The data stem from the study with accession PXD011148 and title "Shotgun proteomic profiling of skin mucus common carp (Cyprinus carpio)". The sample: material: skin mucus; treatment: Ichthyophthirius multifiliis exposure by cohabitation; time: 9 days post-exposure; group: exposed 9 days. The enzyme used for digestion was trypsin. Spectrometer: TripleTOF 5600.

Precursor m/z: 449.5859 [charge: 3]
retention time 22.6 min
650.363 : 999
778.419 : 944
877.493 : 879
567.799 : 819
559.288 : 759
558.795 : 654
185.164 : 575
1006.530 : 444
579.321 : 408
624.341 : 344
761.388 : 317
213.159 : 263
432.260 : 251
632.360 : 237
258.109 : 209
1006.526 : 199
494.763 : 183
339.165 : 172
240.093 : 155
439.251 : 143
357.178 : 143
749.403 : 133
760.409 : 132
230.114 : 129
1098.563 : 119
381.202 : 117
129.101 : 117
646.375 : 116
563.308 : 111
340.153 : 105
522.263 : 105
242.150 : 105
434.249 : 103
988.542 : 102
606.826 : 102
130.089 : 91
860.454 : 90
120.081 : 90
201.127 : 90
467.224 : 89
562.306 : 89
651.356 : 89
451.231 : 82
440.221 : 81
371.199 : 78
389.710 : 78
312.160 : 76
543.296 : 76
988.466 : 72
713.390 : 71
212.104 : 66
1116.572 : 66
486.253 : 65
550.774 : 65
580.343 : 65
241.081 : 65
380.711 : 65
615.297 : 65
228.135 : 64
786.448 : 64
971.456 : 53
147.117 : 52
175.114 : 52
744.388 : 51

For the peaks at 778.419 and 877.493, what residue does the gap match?
That is a gap of 99.074, so it matches valine (V) (residue mass 99.068).

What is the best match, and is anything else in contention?
VIQEVQAFREK, probability 99%

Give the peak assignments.
120.081 immonium F
129.101 y1-H2O
185.164 a2
213.159 b2
228.135 int VQ
230.114 int QE-CO
242.150 int IQ
258.109 int QE
339.165 int QEV-H2O
357.178 int QEV
380.711 y6-H2O++
381.202 y6-NH3++
389.710 y6++
432.260 y3
439.251 y7++
494.763 y8-H2O++
558.795 y9-H2O++
559.288 y9-NH3++
562.306 y4-NH3
567.799 y9++
579.321 y4
624.341 y10++
632.360 y5-H2O
650.363 y5
760.409 y6-H2O
761.388 y6-NH3
778.419 y6
860.454 y7-NH3
877.493 y7
1006.530 y8
1116.572 y9-H2O